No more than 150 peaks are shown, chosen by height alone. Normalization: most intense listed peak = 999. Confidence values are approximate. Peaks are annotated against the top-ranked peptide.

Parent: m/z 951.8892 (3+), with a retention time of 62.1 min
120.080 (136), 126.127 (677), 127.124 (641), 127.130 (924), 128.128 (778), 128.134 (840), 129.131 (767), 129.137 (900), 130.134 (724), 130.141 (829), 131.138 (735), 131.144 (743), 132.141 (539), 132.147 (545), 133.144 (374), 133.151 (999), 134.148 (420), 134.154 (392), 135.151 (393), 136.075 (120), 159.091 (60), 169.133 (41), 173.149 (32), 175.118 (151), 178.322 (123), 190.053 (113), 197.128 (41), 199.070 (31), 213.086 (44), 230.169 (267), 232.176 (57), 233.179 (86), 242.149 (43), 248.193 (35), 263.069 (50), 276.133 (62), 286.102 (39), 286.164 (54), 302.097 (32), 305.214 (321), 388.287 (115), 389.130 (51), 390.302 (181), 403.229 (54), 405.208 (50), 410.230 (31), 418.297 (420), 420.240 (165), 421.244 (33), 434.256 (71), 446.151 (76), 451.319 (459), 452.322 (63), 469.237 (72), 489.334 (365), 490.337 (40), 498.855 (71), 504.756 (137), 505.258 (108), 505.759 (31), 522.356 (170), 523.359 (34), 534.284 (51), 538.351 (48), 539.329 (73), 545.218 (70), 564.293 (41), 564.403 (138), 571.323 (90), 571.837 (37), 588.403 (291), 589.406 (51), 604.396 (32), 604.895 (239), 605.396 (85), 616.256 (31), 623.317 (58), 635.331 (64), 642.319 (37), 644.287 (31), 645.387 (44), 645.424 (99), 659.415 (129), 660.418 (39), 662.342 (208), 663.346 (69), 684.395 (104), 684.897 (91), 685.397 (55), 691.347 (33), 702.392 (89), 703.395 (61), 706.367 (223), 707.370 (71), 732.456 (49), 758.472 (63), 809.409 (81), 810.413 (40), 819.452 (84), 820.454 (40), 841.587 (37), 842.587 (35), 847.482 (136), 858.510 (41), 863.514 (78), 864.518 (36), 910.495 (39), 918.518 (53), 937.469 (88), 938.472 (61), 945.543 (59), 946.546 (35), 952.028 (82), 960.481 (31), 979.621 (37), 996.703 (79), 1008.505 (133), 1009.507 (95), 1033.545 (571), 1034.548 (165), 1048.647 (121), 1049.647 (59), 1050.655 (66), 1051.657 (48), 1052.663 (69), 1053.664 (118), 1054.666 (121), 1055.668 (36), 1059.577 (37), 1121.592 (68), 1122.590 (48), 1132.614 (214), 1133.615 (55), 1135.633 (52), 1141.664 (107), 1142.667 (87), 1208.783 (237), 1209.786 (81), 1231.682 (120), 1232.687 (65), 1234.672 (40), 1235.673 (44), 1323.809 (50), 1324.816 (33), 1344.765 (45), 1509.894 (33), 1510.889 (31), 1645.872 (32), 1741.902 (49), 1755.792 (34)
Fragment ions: 126.127 reporter | 127.124 reporter | 127.130 reporter | 128.128 reporter | 128.134 reporter | 129.131 reporter | 129.137 reporter | 130.134 reporter | 130.141 reporter | 131.138 reporter | 131.144 reporter | 132.141 reporter | 132.147 reporter | 133.144 reporter | 133.151 reporter | 134.148 reporter | 134.154 reporter | 135.151 reporter | 159.091 W immonium | 302.097 DAD internal | 305.214 intact tag | 389.130 SDAD internal | 390.302 a1 | 418.297 b1 | 451.319 y1 | 452.322 y1 13C | 489.334 b2 | 490.337 b2 13C | 498.855 y3(2+) | 564.403 y2 | 588.403 b3 | 589.406 b3 13C | 604.895 y5(2+) | 605.396 y5(2+) 13C | 645.387 PDK[TMTpro] internal | 645.424 b4 | 732.456 b5 | 758.472 PDK[TMTpro]L internal | 847.482 b6 | 918.518 b7 | 996.703 y3 | 1033.545 b8 | 1034.548 b8 13C | 1132.614 b9 | 1133.615 b9 13C | 1208.783 y5 | 1209.786 y5 13C | 1231.682 b10 | 1232.687 b10 13C | 1323.809 y6 | 1324.816 y6 13C | 1344.765 b11 | 1509.894 y7 | 1510.889 y7 13C | 1645.872 b13
Assignment: [TMTpro]-IAVGSDADVVIWDPDK[TMTpro]LK[TMTpro]
Reliability: confident
Other contenders: none found
Mass error: -0.4 ppm
Bond coverage: 16 of 17
Taxon: Homo sapiens

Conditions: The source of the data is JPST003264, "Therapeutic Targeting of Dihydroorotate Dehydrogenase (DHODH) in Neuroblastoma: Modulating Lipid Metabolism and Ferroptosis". Source species: Homo sapiens. Sample conditions: strain: SK-N-BE(2)C; material: cells; medium: DMEM with 10% fetal bovine serum; mixed conditions: Regorafenib vs DMSO vehicle, DHODH shRNA knockdown vs LacZ control; fraction: fraction 7. Digestion enzyme: trypsin. The instrument was Orbitrap Fusion Lumos, and the fragmentation method was HCD.